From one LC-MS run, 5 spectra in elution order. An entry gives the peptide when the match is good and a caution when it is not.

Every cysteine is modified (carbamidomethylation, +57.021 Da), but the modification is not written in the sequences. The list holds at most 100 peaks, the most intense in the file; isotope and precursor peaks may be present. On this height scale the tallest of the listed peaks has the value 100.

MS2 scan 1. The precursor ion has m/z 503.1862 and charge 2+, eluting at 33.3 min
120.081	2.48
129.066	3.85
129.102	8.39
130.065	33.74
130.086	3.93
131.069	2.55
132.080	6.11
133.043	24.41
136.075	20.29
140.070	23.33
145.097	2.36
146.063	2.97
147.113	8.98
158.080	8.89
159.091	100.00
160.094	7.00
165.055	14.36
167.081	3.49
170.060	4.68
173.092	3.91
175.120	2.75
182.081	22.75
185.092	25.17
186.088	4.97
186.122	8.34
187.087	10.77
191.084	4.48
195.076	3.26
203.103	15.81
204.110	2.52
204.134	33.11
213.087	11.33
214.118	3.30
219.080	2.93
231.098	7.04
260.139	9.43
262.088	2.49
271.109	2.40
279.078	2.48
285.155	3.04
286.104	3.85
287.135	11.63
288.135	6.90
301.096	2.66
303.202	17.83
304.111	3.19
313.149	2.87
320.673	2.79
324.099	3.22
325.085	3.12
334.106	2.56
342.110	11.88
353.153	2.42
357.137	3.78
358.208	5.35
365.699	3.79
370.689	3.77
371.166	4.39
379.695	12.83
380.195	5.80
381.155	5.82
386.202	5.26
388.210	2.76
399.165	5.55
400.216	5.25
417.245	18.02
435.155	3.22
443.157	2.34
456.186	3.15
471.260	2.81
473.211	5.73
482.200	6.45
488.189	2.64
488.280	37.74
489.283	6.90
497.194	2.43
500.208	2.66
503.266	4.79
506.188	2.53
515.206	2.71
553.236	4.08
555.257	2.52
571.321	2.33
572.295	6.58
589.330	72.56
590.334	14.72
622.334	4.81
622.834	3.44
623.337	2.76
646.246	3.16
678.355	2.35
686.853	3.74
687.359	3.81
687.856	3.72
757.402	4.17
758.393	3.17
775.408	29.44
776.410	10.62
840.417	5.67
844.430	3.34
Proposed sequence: MSDTAGTCY
Match probability: 0.90
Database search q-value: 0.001
Assignments: 133.043 is immonium C(cam), 136.075 is immonium Y, 182.081 is y1, 191.084 is a2, 219.080 is b2, 324.099 is y2-H2O, 334.106 is b3, 342.110 is y2, 435.155 is b4, 443.157 is y3, 506.188 is b5, 646.246 is b7-H2O

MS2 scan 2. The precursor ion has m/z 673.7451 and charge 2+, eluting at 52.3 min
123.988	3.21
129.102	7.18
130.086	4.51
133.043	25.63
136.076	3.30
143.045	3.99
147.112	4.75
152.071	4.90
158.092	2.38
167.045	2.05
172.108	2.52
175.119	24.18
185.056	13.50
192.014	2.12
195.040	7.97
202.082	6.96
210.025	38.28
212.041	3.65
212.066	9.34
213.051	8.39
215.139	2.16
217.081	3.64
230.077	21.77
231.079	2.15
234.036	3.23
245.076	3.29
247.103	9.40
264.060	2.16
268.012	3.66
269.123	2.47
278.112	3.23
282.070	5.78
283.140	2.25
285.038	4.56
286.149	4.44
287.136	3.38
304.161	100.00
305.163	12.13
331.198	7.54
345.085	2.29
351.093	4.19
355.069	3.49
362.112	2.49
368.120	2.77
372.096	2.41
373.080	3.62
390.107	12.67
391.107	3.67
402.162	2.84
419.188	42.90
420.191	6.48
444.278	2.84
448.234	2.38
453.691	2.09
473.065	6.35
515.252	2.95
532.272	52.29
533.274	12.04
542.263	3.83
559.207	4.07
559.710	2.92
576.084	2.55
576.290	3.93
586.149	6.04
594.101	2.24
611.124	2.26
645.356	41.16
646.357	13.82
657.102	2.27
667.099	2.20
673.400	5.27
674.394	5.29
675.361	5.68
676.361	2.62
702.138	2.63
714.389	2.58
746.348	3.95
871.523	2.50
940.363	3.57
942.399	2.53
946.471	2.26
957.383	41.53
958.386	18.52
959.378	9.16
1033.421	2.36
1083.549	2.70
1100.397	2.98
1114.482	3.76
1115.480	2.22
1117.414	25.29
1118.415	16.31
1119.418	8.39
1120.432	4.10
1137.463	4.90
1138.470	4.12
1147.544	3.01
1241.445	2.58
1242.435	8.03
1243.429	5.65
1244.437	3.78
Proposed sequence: no peptide assigned

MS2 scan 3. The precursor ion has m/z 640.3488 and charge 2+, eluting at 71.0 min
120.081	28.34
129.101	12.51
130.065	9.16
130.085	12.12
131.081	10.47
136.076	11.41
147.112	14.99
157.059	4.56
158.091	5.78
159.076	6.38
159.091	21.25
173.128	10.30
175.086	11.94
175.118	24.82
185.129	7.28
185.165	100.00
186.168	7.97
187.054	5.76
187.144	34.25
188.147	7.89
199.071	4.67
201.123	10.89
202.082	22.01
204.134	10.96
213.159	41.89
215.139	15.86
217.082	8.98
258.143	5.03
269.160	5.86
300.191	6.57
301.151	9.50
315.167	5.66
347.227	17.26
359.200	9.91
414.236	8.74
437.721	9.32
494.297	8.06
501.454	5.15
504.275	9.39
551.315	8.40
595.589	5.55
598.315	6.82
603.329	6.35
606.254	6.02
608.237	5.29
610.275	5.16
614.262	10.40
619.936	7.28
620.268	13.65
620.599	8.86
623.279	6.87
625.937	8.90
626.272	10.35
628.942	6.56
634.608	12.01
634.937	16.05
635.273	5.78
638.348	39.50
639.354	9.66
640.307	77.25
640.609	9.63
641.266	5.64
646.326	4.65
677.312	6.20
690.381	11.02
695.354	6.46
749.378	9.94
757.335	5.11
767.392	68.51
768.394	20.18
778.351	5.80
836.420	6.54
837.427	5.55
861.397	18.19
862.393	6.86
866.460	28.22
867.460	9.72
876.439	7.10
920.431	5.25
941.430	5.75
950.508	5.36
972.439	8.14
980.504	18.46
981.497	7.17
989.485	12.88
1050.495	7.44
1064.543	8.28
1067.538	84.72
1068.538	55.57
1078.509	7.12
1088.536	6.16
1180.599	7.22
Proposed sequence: VLSNVESGFSLK
Match probability: 0.99
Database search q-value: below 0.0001
Assignments: 120.081 is immonium F, 129.101 is y1-H2O, 130.085 is y1-NH3, 147.112 is y1, 173.128 is int(LS-CO), 185.165 is a2, 186.168 is a2 13C, 199.071 is int(ES-H2O), 201.123 is int(LS), 202.082 is int(SN), 213.159 is b2, 217.082 is int(ES), 300.191 is b3, 301.151 is int(SNV), 315.167 is int(LSN), 347.227 is y3, 414.236 is b4, 494.297 is y4, 551.315 is y5, 638.348 is y6, 639.354 is y6 13C, 749.378 is y7-H2O, 767.392 is y7, 768.394 is y7 13C, 866.460 is y8, 867.460 is y8 13C, 980.504 is y9, 1067.538 is y10, 1068.538 is y10 13C

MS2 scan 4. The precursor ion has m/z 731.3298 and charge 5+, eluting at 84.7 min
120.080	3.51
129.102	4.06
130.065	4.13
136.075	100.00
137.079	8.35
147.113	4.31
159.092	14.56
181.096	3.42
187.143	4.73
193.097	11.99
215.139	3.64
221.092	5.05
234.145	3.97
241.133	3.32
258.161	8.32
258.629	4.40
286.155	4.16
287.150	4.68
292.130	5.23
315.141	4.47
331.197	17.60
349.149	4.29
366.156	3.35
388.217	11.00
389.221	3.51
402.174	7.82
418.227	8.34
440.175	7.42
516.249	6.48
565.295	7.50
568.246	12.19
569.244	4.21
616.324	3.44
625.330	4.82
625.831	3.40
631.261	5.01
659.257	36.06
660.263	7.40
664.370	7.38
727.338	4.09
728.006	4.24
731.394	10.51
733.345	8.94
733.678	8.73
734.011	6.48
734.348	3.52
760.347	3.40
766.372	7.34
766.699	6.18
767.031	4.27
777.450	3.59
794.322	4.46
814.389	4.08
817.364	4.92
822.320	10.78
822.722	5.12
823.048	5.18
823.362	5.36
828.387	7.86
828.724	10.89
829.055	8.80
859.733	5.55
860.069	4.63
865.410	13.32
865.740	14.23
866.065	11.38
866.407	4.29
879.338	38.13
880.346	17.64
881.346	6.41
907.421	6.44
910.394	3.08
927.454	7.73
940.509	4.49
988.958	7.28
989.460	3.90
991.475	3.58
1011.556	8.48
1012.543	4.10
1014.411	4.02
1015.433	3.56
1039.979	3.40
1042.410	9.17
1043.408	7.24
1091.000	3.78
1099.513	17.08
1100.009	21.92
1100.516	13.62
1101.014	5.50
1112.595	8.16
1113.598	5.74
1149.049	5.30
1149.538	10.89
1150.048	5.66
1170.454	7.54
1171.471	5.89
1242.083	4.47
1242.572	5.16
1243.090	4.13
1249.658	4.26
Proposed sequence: [Carbamyl]-DRSPCYGYQWVSEEHEEAHHTAYLVFSPSK
Match probability: 0.90
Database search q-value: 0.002
Assignments: 120.080 is immonium F, 129.102 is y1-H2O, 136.075 is immonium Y, 137.079 is immonium Y 13C, 147.113 is y1, 159.092 is immonium W, 193.097 is int(YG-CO), 221.092 is int(YG), 234.145 is y2, 258.161 is int(WV-CO), 286.155 is int(WV), 287.150 is a2, 292.130 is int(YQ), 315.141 is b2, 331.197 is y3, 349.149 is int(GYQ), 402.174 is b3, 418.227 is y4, 440.175 is b7 2+, 565.295 is y5, 616.324 is y11-H2O 2+, 625.330 is y11 2+, 625.831 is y11 2+ 13C, 631.261 is a5, 659.257 is b5, 660.263 is b5 13C, 664.370 is y6, 733.345 is y19 3+, 733.678 is y19 3+ 13C, 734.011 is y19 3+ 13C2, 734.348 is y19 3+ 13C3, 766.372 is y20 3+, 766.699 is y20 3+ 13C, 767.031 is y20 3+ 13C2, 777.450 is y7, 794.322 is a6, 822.320 is b6, 828.387 is y21 3+, 828.724 is y21 3+ 13C, 829.055 is y21 3+ 13C2, 879.338 is b7, 880.346 is b7 13C, 881.346 is b7 13C2, 940.509 is y8, 991.475 is y17 2+, 1011.556 is y9, 1014.411 is a8, 1042.410 is b8, 1043.408 is b8 13C, 1099.513 is y19 2+, 1100.009 is y19 2+ 13C, 1100.516 is y19 2+ 13C2, 1101.014 is y19 2+ 13C3, 1112.595 is y10, 1113.598 is y10 13C, 1149.049 is y20 2+, 1170.454 is b9, 1242.083 is y21 2+, 1249.658 is y11

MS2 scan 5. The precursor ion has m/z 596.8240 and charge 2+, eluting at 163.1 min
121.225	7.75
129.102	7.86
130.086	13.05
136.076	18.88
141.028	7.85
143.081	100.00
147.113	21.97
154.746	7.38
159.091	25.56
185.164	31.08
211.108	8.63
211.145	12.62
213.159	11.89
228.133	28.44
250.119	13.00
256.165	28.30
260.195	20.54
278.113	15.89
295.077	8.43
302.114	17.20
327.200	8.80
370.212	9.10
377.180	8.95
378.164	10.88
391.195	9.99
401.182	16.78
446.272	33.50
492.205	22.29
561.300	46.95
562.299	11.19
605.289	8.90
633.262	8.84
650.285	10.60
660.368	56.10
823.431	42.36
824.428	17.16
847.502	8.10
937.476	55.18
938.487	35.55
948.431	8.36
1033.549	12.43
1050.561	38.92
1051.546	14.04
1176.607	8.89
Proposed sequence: [Carbamyl]-VLNYVDWIK
Match probability: 0.85
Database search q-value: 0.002
Assignments: 129.102 is y1-H2O, 130.086 is y1-NH3, 136.076 is immonium Y, 143.081 is b1, 147.113 is y1, 159.091 is immonium W, 228.133 is int(LN), 250.119 is int(NY-CO), 256.165 is b2, 260.195 is y2, 278.113 is int(NY), 302.114 is int(DW), 370.212 is b3, 377.180 is int(NYV), 378.164 is int(YVD), 391.195 is int(LNY), 401.182 is int(VDW), 446.272 is y3, 492.205 is int(NYVD), 561.300 is y4, 562.299 is y4 13C, 660.368 is y5, 823.431 is y6, 824.428 is y6 13C, 937.476 is y7, 938.487 is y7 13C, 1050.561 is y8

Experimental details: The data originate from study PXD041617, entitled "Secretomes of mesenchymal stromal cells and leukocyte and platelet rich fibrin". The sample is from Homo sapiens. The sample: material: L-PRF conditioned medium; extract: conditioned medium, 3 kDa ultrafiltration. The sample was digested using trypsin. Peptides were fragmented with HCD and the spectra were recorded on LTQ Orbitrap Elite.